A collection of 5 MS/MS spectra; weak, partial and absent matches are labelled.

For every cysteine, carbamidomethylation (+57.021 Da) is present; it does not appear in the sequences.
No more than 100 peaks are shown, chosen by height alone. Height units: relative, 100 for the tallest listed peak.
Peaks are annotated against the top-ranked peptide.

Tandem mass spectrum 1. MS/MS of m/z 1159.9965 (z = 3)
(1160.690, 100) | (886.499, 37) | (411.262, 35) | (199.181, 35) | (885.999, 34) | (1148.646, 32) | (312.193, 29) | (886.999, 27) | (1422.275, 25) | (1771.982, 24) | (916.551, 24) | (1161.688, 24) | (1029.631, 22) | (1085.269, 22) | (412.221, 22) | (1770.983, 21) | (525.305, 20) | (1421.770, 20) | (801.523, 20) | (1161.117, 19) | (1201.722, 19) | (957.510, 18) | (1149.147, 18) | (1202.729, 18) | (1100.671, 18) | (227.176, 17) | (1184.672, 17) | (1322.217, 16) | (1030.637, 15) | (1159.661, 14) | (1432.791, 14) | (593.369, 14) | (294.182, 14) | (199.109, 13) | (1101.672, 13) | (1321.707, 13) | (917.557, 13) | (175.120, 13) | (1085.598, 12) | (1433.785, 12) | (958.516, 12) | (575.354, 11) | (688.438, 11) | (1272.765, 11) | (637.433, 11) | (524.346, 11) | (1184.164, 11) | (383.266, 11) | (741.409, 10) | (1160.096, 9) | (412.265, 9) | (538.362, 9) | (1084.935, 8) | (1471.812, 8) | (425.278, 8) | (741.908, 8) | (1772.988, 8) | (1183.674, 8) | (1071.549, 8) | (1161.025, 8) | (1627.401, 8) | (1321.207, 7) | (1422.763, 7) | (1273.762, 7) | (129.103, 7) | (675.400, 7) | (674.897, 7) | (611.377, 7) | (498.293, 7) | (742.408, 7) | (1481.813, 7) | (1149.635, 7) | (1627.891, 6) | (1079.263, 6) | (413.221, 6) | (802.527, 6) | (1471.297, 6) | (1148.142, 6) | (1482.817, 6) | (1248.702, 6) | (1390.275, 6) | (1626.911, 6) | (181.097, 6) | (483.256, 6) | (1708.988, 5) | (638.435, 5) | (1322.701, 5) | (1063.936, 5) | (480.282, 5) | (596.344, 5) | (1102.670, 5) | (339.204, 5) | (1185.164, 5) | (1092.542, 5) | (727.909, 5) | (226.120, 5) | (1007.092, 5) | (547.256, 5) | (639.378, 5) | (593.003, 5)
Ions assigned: y1+ at 175.120, a2+ at 199.181, int(PAG) at 226.120, b2+ at 227.176, int(IPT-H2O) at 294.182, int(IPT) at 312.193, int(IPAG) at 339.204, int(PTLV) at 411.262, int(PADK) at 412.221, int(PTLV) 13C at 412.265, int(PADK) 13C at 413.221, b4+ at 425.278, int(PTLVS) at 498.293, int(PADKI) at 525.305, b5+ at 538.362, y5+ at 575.354, int(PTLVSI) at 611.377, b6+ at 637.433, b6+ 13C at 638.435, y6+ at 688.438, y7+ at 801.523, y7+ 13C at 802.527, y17++ at 885.999, y17++ 13C at 886.499, y17++ 13C2 at 886.999, y8+ at 916.551, y8+ 13C at 917.557, y9+ at 1029.631, y9+ 13C at 1030.637, y10+ at 1100.671, y10+ 13C at 1101.672, y10+ 13C2 at 1102.670, y22++ at 1148.142, b11+ at 1183.674, y11+ at 1201.722, y11+ 13C at 1202.729, y12+ at 1272.765, y12+ 13C at 1273.762, y25++ at 1321.207, y25++ 13C at 1321.707, y25++ 13C2 at 1322.217, y13+ at 1432.791, y13+ 13C at 1433.785, y17+ at 1770.983, y17+ 13C at 1771.982, y17+ 13C2 at 1772.988
Likeliest peptide: LIPTLVSIM[+15.9949]QAPADKIPAGLCATAIDILTTVVR (confident, 99%)
PTMs: oxidation on M9; Monoisotopic mass: 3476.9350 Da; Mass error: +9.4 ppm; From protein: Importin-9 (IPO9, Q96P70); Taxon: Homo sapiens; Observed mass: 3476.968 Da

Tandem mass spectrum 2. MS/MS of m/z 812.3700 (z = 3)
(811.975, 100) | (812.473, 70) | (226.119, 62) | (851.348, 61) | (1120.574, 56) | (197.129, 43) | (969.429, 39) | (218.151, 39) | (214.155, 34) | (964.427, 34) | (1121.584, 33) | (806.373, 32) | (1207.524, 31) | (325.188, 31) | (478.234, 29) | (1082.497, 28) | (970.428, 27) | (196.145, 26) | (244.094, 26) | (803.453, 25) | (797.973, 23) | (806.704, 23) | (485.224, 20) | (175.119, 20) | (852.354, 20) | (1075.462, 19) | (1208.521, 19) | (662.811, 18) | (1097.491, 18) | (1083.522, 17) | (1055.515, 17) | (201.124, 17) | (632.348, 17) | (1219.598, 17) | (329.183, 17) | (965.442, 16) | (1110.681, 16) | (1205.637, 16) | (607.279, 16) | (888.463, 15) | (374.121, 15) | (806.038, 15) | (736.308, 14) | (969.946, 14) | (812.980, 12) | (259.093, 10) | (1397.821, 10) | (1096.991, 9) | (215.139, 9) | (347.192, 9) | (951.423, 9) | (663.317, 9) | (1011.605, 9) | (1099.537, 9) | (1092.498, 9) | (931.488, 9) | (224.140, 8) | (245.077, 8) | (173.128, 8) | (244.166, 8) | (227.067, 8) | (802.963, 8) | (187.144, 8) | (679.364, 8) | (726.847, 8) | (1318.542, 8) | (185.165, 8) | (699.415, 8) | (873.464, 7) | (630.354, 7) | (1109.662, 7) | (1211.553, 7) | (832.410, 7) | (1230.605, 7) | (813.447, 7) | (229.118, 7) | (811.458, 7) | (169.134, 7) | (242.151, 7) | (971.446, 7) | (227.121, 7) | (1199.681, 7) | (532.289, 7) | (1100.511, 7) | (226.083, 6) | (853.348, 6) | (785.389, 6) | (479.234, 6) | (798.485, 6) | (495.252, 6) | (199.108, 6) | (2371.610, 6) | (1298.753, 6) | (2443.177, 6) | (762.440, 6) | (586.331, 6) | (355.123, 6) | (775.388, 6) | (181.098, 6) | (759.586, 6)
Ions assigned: y2-NH3+ at 201.124, a2+ at 214.155, y2+ at 218.151, b2-H2O+ at 224.140, b2+ at 242.151, y3-H2O+ at 329.183, y3+ at 347.192, int(DEE) at 374.121, y4+ at 478.234, y4+ 13C at 479.234, b8-H2O++ at 485.224, y5+ at 607.279, y6+ at 736.308, b6+ at 785.389, precursor-H2O+++ at 806.373, precursor-H2O+++ 13C at 806.704, y7+ at 851.348, y7+ 13C at 852.354, y8+ at 964.427, b8-H2O+ at 969.429, b8-H2O+ 13C at 970.428, y9-NH3+ at 1075.462, b9-H2O+ at 1082.497, y9+ at 1092.498, y18++ at 1097.491, b9+ at 1100.511, y10+ at 1207.524, y10+ 13C at 1208.521, b10-NH3+ at 1211.553, y11-NH3+ at 1318.542
Likeliest peptide: QLEEERN[+0.9840]SLQDQLDEEMEAK (possible, 55%) or QLEEERNSLQ[+0.9840]DQLDEEMEAK (unlikely, 35%) or QLEEERNSLQDQLDEEMEAK picked at isotope +1 (unlikely, 10%)
From protein: Myosin-11 (MYH11, P35749); Taxon: Homo sapiens; Observed mass: 2434.088 Da

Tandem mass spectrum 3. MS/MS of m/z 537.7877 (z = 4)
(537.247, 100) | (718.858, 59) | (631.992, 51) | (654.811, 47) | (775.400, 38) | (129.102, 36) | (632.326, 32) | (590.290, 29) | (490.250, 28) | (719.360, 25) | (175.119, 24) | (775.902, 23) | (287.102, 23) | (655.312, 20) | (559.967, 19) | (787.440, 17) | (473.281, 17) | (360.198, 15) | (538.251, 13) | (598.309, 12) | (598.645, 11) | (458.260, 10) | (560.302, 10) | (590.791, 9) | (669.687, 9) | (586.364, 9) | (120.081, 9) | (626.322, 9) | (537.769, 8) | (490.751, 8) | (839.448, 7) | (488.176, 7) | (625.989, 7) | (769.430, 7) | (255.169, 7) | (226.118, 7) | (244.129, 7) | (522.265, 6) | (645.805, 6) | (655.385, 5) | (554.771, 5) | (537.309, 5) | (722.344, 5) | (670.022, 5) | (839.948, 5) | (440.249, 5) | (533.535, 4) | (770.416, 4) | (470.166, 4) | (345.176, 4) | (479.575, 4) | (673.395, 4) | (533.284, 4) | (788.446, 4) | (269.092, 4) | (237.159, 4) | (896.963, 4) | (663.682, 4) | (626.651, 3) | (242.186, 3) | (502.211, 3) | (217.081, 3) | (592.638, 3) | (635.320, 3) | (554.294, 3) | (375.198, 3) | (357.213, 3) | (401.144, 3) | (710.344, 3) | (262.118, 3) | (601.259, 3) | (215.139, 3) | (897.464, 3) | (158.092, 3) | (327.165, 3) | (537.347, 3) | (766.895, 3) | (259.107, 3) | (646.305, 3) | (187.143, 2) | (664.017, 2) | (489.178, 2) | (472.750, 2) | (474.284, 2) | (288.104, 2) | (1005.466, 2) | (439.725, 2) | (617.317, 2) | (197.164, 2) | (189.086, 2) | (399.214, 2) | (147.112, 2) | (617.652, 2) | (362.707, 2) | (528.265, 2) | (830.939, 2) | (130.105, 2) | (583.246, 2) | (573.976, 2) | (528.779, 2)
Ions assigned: imm F at 120.081, y1-NH3+ at 158.092, y1+ at 175.119, int(KL) at 242.186, int(DK) at 244.129, int(DKL) at 357.213, y3+ at 375.198, y7++ at 439.725, y12+++ at 479.575, y8++ at 490.250, y8++ 13C at 490.751, y4+ at 522.265, precursor-H2O++++ at 533.284, precursor-NH3++++ at 533.535, y9++ at 554.771, y14+++ at 559.967, y14+++ 13C at 560.302, y10++ at 590.290, y10++ 13C at 590.791, y15+++ at 598.309, y15+++ 13C at 598.645, y11-H2O++ at 645.805, y11-H2O++ 13C at 646.305, y11++ at 654.811, y11++ 13C at 655.312, y12-NH3++ at 710.344, y12++ at 718.858, y12++ 13C at 719.360, y6+ at 722.344, y13++ at 775.400, y13++ 13C at 775.902, y14-NH3++ at 830.939, y14++ at 839.448, y14++ 13C at 839.948, y15++ at 896.963, y15++ 13C at 897.464
Likeliest peptide: [+42.0106]-LLSDKLKEAETRAEFAER (confident, 99%)
PTMs: acetylation on the N-terminus; Monoisotopic mass: 2147.1222 Da; Mass error: -0.3 ppm; From protein: Tropomyosin alpha-4 chain (TPM4, P67936); Taxon: Homo sapiens; Observed mass: 2147.122 Da

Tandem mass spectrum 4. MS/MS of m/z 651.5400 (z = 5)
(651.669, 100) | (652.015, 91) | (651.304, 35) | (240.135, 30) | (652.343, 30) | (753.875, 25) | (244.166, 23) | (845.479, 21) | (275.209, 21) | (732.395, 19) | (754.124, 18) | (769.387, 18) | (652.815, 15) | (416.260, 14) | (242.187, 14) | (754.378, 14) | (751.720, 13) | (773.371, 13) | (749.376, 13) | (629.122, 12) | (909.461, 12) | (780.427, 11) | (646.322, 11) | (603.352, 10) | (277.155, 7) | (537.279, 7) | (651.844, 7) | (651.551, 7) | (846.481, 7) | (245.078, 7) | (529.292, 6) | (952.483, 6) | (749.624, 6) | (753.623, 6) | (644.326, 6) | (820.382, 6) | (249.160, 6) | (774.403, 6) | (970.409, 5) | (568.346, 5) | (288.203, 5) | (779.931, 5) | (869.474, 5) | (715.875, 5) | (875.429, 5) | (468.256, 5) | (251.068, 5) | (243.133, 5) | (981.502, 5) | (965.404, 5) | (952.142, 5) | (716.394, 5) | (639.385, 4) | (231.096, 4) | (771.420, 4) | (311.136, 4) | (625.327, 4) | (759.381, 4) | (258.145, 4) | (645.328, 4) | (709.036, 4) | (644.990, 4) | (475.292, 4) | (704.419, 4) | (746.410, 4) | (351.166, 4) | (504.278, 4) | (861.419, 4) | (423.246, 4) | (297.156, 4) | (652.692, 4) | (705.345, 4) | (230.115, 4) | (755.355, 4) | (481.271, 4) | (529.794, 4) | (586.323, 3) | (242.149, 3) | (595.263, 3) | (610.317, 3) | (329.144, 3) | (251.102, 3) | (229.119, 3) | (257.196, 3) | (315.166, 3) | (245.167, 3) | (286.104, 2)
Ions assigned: b2+ at 242.187, y2-H2O+ at 257.196, y2+ at 275.209, int(EAQ-H2O) at 311.136, int(EAQ) at 329.144, y7++ at 423.246, y4+ at 475.292, b5+ at 529.292, y5-NH3+ at 586.323, y5+ at 603.352, y16+++ at 625.327, b6+ at 644.326, b6+ 13C at 645.328, y12++ at 715.875, y6+ at 732.395, b7-H2O+ at 755.355, y13-NH3++ at 771.420, b7+ at 773.371, y13++ at 779.931, y13++ 13C at 780.427, y7+ at 845.479, y7+ 13C at 846.481
Likeliest peptide: LKGTEDEVEKYSESVKEAQEKLEQAEKK picked at isotope +1 (probable, 90%)
PTMs: none; Monoisotopic mass: 3251.6409 Da; From protein: Tropomyosin beta chain (TPM2, P07951); Taxon: Homo sapiens; Observed mass: 3252.664 Da (M+1 peak)

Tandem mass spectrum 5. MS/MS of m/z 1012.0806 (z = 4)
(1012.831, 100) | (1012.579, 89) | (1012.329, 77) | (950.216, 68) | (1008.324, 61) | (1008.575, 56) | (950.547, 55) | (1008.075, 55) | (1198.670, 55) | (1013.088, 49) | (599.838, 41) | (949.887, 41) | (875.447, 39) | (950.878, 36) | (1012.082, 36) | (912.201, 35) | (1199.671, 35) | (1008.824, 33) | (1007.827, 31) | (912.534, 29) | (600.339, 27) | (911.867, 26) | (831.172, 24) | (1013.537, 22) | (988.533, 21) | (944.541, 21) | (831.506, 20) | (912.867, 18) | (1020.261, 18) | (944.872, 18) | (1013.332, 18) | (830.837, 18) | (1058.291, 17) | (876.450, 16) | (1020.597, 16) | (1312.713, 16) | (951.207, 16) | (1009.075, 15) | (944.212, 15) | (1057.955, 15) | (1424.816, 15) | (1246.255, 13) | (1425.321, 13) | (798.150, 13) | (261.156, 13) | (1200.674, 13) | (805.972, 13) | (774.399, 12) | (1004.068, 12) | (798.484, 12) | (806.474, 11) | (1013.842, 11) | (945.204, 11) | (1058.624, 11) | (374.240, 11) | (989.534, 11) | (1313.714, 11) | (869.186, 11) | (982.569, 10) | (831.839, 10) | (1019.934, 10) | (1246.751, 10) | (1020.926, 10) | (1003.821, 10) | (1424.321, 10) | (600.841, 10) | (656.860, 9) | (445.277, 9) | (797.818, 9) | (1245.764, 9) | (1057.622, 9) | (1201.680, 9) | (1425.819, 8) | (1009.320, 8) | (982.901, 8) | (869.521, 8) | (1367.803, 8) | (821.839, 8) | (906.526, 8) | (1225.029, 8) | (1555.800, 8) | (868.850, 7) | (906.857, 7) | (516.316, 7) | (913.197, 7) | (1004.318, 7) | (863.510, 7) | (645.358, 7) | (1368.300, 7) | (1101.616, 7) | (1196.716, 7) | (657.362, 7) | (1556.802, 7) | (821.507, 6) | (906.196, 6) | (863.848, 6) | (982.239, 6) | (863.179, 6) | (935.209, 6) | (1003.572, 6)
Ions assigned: y2+ at 261.156, y3+ at 374.240, y4+ at 445.277, y5+ at 516.316, y11++ at 599.838, y11++ 13C at 600.339, y11++ 13C2 at 600.841, y6+ at 645.358, y12++ at 656.860, y12++ 13C at 657.362, y7+ at 774.399, b22+++ at 797.818, b22+++ 13C at 798.150, b22+++ 13C2 at 798.484, b15++ at 805.972, b15++ 13C at 806.474, b23+++ at 830.837, b23+++ 13C at 831.172, b23+++ 13C2 at 831.506, b23+++ 13C3 at 831.839, b24+++ at 868.850, b24+++ 13C at 869.186, b24+++ 13C2 at 869.521, y8+ at 875.447, y8+ 13C at 876.450, b25+++ at 911.867, b25+++ 13C at 912.201, b25+++ 13C2 at 912.534, b25+++ 13C3 at 912.867, b26+++ at 949.887, b26+++ 13C at 950.216, b26+++ 13C2 at 950.547, b26+++ 13C3 at 950.878, b27+++ at 982.239, b27+++ 13C at 982.569, b27+++ 13C2 at 982.901, y9+ at 988.533, y9+ 13C at 989.534, precursor-NH3++++ at 1007.827, precursor-NH3++++ 13C at 1008.075, precursor-NH3++++ 13C2 at 1008.324, precursor-NH3++++ 13C3 at 1008.575, precursor++++ at 1012.082, precursor++++ 13C at 1012.329, precursor++++ 13C2 at 1012.579, precursor++++ 13C3 at 1012.831, b28+++ at 1019.934, b28+++ 13C at 1020.261, b28+++ 13C2 at 1020.597, b28+++ 13C3 at 1020.926, b29+++ at 1057.622, b29+++ 13C at 1057.955, b29+++ 13C2 at 1058.291, b29+++ 13C3 at 1058.624, y10+ at 1101.616, y11+ at 1198.670, y11+ 13C at 1199.671, y11+ 13C2 at 1200.674, y11+ 13C3 at 1201.680, b23++ at 1245.764, b23++ 13C at 1246.255, b23++ 13C2 at 1246.751, y12+ at 1312.713, y12+ 13C at 1313.714, b26++ at 1424.321, b26++ 13C at 1424.816, b26++ 13C2 at 1425.321, b26++ 13C3 at 1425.819, y14+ at 1555.800, y14+ 13C at 1556.802
Likeliest peptide: LAGPLHKIITTTNLHPVKIVMLVNENPLLTEEAALNK (confident, 99%)
PTMs: none; Monoisotopic mass: 4044.2809 Da; Mass error: +3.1 ppm; From protein: Ankyrin repeat and MYND domain-containing protein 2 (ANKMY2, Q8IV38); Taxon: Homo sapiens; Observed mass: 4044.293 Da

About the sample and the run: Sample source (organism): Homo sapiens. Peptides were generated by digestion with trypsin. These are HCD spectra.